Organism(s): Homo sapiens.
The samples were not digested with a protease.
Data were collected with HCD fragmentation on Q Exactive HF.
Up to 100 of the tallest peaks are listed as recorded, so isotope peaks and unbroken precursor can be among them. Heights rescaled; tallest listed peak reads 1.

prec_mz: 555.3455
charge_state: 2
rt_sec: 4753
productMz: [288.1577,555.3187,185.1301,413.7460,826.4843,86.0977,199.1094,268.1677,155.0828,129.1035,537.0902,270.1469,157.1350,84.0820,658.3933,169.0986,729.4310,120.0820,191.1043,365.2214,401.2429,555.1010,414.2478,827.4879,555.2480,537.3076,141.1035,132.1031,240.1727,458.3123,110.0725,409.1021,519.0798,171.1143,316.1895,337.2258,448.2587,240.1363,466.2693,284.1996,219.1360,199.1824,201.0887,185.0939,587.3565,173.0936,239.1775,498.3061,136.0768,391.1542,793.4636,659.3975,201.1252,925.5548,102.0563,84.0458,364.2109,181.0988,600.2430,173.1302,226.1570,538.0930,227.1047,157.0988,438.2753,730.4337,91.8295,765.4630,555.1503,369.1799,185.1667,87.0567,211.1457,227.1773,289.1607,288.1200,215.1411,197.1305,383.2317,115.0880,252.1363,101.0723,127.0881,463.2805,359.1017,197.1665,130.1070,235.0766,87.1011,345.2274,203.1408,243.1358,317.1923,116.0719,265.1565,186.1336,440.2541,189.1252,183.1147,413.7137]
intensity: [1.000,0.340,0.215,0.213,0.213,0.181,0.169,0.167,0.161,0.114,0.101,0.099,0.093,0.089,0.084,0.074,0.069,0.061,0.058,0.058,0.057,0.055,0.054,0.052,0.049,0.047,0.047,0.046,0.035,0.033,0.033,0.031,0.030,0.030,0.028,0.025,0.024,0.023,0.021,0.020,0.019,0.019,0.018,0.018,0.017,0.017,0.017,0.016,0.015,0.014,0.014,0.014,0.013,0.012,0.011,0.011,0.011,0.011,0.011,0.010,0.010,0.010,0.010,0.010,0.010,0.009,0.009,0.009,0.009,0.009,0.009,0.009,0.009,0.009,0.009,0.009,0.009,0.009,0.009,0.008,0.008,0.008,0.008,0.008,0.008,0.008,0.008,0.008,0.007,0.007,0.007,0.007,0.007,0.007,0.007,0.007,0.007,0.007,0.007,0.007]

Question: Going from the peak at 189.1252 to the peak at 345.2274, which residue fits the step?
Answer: A difference of 156.1022 is observed; it matches arginine (R), residue mass 156.1011.

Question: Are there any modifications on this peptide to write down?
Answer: None to report.

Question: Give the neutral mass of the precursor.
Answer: Computed: 1108.676 Da. Method: (m/z − 1.00728) × 2.

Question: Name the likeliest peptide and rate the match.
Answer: ALVPAAEIRAV (0.99)

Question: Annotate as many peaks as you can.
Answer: 185.1301 b2; 413.7460 y8^2; 826.4843 y8; 86.0977 L/I immonium; 268.1677 internal VPA; 157.1350 a2; 658.3933 y6; 729.4310 y7; 365.2214 y7^2; 414.2478 y8^2 M+1; 827.4879 y8 M+1; 458.3123 y4; 171.1143 y2-18; 240.1363 internal PAA; 284.1996 b3; 587.3565 y5; 659.3975 y6 M+1; 925.5548 y9; 102.0563 E immonium; 84.0458 E-18 immonium; 730.4337 y7 M+1; 765.4630 b8; 369.1799 internal PAAE; 463.2805 y9^2; 87.1011 L/I immonium M+1; 345.2274 y3; 186.1336 b2 M+1; 189.1252 y2

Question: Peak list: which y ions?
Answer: y2, y3, y4, y5, y6, y7, y8 and y9.

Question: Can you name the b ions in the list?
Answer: b2, b3 and b8.

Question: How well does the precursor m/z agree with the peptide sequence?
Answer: From the calculated m/z, 555.3375, an error of +14.4 ppm follows.